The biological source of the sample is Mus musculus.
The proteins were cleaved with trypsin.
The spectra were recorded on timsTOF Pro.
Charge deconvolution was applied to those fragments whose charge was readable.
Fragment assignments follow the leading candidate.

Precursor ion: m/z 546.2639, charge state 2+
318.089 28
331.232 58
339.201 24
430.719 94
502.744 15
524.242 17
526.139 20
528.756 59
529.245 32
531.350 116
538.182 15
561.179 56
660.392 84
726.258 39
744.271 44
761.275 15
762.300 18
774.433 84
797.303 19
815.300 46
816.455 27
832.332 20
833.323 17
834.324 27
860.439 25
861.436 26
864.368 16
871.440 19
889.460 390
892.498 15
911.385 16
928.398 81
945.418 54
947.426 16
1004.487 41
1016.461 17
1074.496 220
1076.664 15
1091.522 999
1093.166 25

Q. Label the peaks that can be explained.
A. b3 = 318.089, y3 = 331.232, y8^2 = 502.744, y4 = 531.350, b5 = 561.179, y5 = 660.392, b6-NH3 = 744.271, y6 = 774.433, b7-NH3 = 815.300, b7 = 832.332, y7-H2O = 871.440, y7 = 889.460, b8-NH3 = 928.398, b8 = 945.418, y8 = 1004.487, precursor = 1091.522

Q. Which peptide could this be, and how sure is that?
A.
1. SDDNEK[Lactyl]ALK (confidence 90%)